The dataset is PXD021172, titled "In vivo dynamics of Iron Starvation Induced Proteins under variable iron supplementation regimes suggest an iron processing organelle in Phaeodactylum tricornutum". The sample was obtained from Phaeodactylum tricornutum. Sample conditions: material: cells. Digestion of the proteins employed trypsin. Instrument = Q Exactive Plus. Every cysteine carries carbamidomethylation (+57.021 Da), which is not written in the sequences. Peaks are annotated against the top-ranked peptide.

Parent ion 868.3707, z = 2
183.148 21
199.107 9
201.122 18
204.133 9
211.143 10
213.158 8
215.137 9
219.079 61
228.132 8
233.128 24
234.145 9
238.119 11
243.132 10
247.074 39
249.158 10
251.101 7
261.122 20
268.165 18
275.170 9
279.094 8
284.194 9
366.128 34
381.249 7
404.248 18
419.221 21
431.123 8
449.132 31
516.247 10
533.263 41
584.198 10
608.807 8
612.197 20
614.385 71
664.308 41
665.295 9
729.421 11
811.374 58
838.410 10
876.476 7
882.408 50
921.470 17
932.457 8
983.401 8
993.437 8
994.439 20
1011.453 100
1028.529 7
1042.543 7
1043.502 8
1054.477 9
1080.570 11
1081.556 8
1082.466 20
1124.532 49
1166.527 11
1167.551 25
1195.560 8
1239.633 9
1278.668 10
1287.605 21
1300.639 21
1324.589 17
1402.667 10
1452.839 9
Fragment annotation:
1011.453 y10
219.079 a2
811.374 y8
882.408 y9
1124.532 y11
533.263 y6
664.308 y7
247.074 b2
366.128 int SDY
449.132 b4
1287.605 y12
419.221 y5
994.439 y10-NH3
612.197 b5
243.132 int IE
516.247 y6-NH3
584.198 a5
275.170 y3
215.137 int IE-CO
204.133 y2
993.437 y10-H2O
431.123 b4-H2O
279.094 int DY
251.101 int DY-CO
Peptide matches:
- DMSDYIEAFMNGSAGK: almost certain, 99%
Calculated mass: 1734.7229 Da | Share of listed intensity explained: 56% | Bond coverage: 11 of 15 | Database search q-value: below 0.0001 | Stretches of unproven order: D1-M2, S3-D4, G12-S13, G15-K16